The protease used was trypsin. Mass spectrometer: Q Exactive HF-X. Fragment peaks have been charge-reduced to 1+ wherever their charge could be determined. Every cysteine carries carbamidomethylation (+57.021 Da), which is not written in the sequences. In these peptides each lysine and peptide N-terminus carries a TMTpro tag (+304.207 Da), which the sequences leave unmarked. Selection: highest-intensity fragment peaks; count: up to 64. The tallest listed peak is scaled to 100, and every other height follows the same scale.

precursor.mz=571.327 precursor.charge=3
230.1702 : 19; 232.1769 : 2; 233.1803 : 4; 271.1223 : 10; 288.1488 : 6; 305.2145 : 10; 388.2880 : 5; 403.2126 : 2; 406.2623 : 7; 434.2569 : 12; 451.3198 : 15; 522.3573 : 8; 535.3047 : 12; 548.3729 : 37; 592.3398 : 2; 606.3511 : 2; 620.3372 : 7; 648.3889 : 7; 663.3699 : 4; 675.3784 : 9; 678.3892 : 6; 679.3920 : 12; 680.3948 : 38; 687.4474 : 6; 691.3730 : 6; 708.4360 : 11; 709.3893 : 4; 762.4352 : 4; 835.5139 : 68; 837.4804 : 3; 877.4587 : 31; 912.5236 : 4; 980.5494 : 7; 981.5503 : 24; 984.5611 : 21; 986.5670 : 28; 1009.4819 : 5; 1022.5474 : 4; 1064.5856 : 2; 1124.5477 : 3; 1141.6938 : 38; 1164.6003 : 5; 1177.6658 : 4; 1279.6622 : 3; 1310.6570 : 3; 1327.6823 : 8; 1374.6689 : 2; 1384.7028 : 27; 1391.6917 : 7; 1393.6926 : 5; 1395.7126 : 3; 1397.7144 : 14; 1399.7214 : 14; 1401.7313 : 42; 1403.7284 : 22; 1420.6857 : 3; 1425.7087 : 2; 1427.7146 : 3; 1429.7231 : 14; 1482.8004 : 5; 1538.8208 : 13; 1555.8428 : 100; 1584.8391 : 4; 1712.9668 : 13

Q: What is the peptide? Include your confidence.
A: TELNDMRPK, 99%

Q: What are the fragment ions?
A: 451.3198 -> y1; 548.3729 -> y2; 835.5139 -> y4; 1064.5856 -> y6; 1177.6658 -> y7; 406.2623 -> b1; 535.3047 -> b2; 648.3889 -> b3; 762.4352 -> b4; 877.4587 -> b5; 1164.6003 -> b7; 687.4474 -> y3-NH3; 305.2145 -> cleaved tag